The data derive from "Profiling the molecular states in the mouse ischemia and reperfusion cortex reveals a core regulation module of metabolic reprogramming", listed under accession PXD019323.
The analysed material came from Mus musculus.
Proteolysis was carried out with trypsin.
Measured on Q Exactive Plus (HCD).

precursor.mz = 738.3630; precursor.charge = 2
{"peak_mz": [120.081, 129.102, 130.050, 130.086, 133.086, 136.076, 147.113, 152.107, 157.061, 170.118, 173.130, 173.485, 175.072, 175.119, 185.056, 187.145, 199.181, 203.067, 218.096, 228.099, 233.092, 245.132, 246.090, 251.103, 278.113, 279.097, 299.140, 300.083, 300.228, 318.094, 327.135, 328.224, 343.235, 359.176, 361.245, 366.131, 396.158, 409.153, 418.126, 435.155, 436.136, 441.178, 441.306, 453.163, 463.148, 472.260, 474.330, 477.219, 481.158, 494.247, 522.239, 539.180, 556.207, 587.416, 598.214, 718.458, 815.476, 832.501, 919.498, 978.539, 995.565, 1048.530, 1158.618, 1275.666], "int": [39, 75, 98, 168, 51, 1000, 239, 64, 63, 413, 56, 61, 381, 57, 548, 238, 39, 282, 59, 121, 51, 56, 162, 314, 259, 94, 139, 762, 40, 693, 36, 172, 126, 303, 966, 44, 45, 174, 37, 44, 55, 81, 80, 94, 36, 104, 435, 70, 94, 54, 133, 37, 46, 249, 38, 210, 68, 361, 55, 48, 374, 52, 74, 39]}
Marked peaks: 129.102 y1-H2O+, 130.086 y1-NH3+, 136.076 imm(Y), 147.113 y1+, 175.072 a2+, 185.056 b2-H2O+, 203.067 b2+, 218.096 int(NM-CO), 245.132 int(ML), 246.090 int(NM), 251.103 int(DY-CO), 278.113 int(YN), 279.097 int(DY), 299.140 int(YY-CO), 300.083 b3-H2O+, 300.228 int(LK[+86.0368]-CO), 318.094 b3+, 327.135 int(YY), 328.224 int(LK[+86.0368]), 343.235 y2-H2O+, 359.176 int(NML), 361.245 y2+, 366.131 int(SDY), 409.153 int(YNM), 441.178 int(YYN), 441.306 int(LLK[+86.0368]), 453.163 a4+, 463.148 b4-H2O+, 472.260 int(NMLL), 474.330 y3+, 481.158 b4+, 522.239 int(YNML), 556.207 int(DYYN), 587.416 y4+, 718.458 y5+, 815.476 y6-NH3+, 832.501 y6+, 978.539 y7-NH3+, 995.565 y7+, 1158.618 y8+
Peptide candidates:
1. DSDYYNMLLK[+86.0368]K (0.90)
Modified residues: hydroxyisobutyrylation on K10
Formula: C66H102N14O22S
Backbone bonds with an ion: 9 of 10
From protein: AP-2 complex subunit beta (Ap2b1, Q9DBG3)
Position in protein: 273-283
Observed mass: 1474.711 Da